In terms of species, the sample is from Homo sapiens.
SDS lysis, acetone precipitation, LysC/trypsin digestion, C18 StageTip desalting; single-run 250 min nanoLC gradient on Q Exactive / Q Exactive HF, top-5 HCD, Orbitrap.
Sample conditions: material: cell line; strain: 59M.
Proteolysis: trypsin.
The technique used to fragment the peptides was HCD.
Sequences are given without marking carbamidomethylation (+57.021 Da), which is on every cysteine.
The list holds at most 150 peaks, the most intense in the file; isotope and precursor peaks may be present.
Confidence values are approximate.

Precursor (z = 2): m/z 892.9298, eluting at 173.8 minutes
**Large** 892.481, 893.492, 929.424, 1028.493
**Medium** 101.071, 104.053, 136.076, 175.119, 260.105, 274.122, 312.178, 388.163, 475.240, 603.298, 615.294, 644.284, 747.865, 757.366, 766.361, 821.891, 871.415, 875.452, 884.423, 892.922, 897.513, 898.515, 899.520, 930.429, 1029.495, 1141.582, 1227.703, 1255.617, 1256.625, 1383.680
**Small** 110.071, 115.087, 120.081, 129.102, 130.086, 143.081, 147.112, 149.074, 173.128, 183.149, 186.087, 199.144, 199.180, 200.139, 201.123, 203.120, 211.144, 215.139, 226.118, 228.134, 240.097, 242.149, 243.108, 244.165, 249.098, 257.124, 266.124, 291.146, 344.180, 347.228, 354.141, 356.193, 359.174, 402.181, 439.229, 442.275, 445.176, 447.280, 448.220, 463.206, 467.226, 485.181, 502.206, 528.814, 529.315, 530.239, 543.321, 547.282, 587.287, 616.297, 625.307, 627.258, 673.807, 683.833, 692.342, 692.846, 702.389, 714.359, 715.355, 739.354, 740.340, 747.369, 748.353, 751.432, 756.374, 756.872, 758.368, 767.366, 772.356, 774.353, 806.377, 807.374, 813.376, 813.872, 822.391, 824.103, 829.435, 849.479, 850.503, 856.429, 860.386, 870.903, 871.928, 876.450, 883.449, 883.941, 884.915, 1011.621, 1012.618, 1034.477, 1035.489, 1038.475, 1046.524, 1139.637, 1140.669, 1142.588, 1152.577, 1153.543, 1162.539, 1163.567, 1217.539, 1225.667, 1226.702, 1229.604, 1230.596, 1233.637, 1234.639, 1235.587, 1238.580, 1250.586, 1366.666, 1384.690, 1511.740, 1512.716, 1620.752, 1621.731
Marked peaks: 929.42 y6, 1028.49 y7, 1255.62 y9, 175.12 y1, 766.36 y5, 930.43 y6 isotope, 260.11 int MQ, 757.37 b6, 1029.50 y7 isotope, 1383.68 y10, 603.30 y4, 1141.58 y8, 104.05 immonium M, 747.87 y11-NH3 2+, 821.89 y12 2+, 1256.63 y9 isotope, 136.08 immonium Y, 644.28 b5, 388.16 int MQQ, 884.42 parent-NH3 2+, 274.12 b2, 475.24 y3, 312.18 y2, 101.07 immonium Q, 822.39 y12 2+ isotope, 143.08 b1, 257.12 int QQ, 115.09 a1, 1384.69 y10 isotope, 767.37 y5 isotope, 228.13 int NL, 756.37 y11 2+, 739.35 b6-H2O, 110.07 immonium H, 1142.59 y8 isotope, 813.38 y12-NH3 2+, 758.37 b6 isotope, 402.18 b3, 530.24 b4, 856.43 b7, 502.21 int MQQN, 740.34 b6-NH3, 692.34 y10 2+, 243.11 int QN, 1511.74 y11, 813.87 y12-NH3 2+ isotope, 200.14 int NL-CO, 683.83 y10-NH3 2+, 627.26 b5-NH3, 356.19 int QNL, 756.87 y11 2+ isotope, 692.85 y10 2+ isotope
Top hit: [+43.0058]-VMQQNLVYYQYHR
How sure: high
Molecular formula: C80H117N23O22S
Error: -0.8 ppm
Protein match: Cartilage-associated protein (CRTAP, O75718)
Location: 330-342
Organism: Homo sapiens
Observed mass: 1783.845 Da